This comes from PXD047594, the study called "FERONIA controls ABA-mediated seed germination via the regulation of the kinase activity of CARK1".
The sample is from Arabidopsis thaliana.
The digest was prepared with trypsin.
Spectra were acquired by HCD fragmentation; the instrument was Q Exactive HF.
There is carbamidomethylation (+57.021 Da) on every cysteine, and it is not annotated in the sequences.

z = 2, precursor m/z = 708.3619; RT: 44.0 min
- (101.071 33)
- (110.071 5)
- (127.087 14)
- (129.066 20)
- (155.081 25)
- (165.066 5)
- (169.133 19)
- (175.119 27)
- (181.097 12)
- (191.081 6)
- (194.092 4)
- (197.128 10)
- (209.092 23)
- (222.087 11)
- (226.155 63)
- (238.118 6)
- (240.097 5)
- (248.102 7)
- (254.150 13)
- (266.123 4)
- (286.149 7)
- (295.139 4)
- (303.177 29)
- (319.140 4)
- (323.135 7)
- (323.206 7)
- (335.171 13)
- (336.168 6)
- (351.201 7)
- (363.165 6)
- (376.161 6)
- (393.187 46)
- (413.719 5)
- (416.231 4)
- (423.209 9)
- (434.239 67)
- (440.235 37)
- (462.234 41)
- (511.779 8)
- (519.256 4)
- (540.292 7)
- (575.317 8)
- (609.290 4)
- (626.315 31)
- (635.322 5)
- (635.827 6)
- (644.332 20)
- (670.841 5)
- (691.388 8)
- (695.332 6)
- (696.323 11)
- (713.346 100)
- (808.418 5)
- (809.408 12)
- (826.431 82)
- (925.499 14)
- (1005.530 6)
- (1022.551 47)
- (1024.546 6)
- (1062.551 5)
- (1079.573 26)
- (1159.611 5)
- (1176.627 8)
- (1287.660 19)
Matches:
1. GAQ(-nh3)PGPVLSWHQR	75%
2. something unlisted	25%
Precursor neutral mass: 1414.709 Da
Fragment matches:
ion	m/z
y1	175.119
y2	303.177
y3	440.235
y4	626.315
y5	713.346
y6	826.431
y6²⁺	413.719
y7	925.499
y8	1022.551
y8²⁺	511.779
y9	1079.573
y9²⁺	540.292
y10	1176.627
y11	1287.660
y11²⁺	644.332
b2	129.066
b3	240.097
y2-NH3	286.149
y3-NH3	423.209
y4-NH3	609.290
y5-H2O	695.332
y5-NH3	696.323
y6-H2O	808.418
y6-NH3	809.408
y8-NH3	1005.530
y9-NH3	1062.551
y11-H2O²⁺	635.322
y12-H2O²⁺	670.841
b3-H2O	222.087
b4-H2O	319.140
b5-H2O	376.161
a2	101.071
internal-PG-CO	127.087
internal-PG	155.081
internal-PV-CO	169.133
internal-Q(-nh3)P-CO	181.097
internal-PV	197.128
internal-Q(-nh3)P	209.092
internal-GPV	254.150
internal-HQ	266.123
internal-PGPV	351.201
internal-Q(-nh3)PGP	363.165
imm H	110.071
y11-H2O²⁺ 13C	635.827